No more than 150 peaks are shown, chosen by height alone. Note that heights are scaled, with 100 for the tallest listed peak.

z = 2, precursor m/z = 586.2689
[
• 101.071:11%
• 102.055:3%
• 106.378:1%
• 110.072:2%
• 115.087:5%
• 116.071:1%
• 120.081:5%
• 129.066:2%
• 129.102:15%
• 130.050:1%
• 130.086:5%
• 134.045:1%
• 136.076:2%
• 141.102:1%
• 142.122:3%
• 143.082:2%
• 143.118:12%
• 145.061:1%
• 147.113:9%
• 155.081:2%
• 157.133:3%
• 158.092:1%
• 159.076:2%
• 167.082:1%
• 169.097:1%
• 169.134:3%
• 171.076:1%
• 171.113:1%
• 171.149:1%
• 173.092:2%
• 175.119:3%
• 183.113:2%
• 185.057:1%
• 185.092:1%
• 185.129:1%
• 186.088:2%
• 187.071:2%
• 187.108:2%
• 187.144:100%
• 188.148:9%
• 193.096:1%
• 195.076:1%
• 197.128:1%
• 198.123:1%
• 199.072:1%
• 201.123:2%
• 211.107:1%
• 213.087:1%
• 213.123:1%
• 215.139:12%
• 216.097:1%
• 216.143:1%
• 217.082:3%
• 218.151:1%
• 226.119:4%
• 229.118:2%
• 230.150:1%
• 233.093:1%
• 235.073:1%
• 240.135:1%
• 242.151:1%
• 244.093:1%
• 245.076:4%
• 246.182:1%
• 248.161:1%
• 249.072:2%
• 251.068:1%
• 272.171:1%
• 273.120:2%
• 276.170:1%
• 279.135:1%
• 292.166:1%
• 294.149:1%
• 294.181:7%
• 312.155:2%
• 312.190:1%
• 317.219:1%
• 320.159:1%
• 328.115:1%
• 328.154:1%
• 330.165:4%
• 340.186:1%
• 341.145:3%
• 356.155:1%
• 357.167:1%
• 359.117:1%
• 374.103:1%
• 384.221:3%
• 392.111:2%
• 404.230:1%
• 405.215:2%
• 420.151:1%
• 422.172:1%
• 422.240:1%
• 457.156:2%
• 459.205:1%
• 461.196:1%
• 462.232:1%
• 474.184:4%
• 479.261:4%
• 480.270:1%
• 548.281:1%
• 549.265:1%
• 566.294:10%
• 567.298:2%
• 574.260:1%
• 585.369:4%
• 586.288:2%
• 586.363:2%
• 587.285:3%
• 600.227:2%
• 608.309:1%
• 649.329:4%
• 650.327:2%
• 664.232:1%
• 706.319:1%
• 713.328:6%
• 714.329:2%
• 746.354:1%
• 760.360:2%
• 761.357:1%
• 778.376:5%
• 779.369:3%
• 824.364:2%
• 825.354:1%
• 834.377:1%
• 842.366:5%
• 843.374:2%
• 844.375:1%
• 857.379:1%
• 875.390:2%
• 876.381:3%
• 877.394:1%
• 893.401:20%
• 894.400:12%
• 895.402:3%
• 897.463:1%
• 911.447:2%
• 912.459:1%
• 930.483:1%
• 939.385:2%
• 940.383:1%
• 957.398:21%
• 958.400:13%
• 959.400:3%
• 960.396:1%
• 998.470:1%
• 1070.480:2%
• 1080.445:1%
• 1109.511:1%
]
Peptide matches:
1) TLDEM[+15.9949]SGQFK	0.99
Elemental formula: C49H78N12O19S; Calculated mass: 1170.5227 Da; Error: +0.5 ppm; Intensity explained: 72%; Protein match: 33kDa oxygen evolving protein of photosystem II (D9Q98_002581, A0A9D4TTL9); Species: Chlorella vulgaris; Neutral mass: 1170.523 Da; Specificity: one end was not made by the enzyme; Order not fixed by the main ion series: none
Fragment ions: 187.144 is a2, 957.398 is y8, 893.401 is y8-CH4SO, 129.102 is y1-H2O, 958.400 is y8 13C, 894.400 is y8-CH4SO 13C, 215.139 is b2, 101.071 is imm(Q), 566.294 is y5, 147.113 is y1, 188.148 is a2 13C, 294.181 is y2, 713.328 is y6, 778.376 is y7-CH4SO, 130.086 is y1-NH3, 842.366 is y7, 120.081 is imm(F), 649.329 is y6-CH4SO, 245.076 is DE internal, 330.165 is b3, 479.261 is y4, 959.400 is y8 13C2, 895.402 is y8-CH4SO 13C2, 217.082 is DE-CO internal, 102.055 is imm(E), 273.120 is SGQ internal, 392.111 is DEM[+15.9949] internal, 650.327 is y6-CH4SO 13C, 843.374 is y7 13C, 229.118 is LD internal, 567.298 is y5 13C, 201.123 is LD-CO internal, 1070.480 is y9, 824.364 is y7-H2O, 714.329 is y6 13C, 312.155 is b3-H2O, 405.215 is y3-NH3, 939.385 is y8-H2O, 186.088 is GQ internal, 158.092 is GQ-CO internal, 422.240 is y3, 374.103 is DEM[+15.9949]-H2O internal, 276.170 is y2-H2O, 420.151 is M[+15.9949]SGQ internal, 404.230 is y3-H2O, 549.265 is y5-NH3, 940.383 is y8-H2O 13C, 462.232 is y4-NH3, 844.375 is y7 13C2, 235.073 is M[+15.9949]S internal, 216.143 is b2 13C, 548.281 is y5-H2O, 960.396 is y8 13C3, 197.128 is b2-H2O, 459.205 is b4, 145.061 is SG internal, 357.167 is y6++

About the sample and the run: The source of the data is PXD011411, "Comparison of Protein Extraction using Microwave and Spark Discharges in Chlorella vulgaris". The specimen is from Chlorella vulgaris. Experimental condition: material: whole cells; treatment: spark discharge; extract: pellet; time: directly processed. The protease used was trypsin. Spectra were recorded on Q Exactive using HCD fragmentation.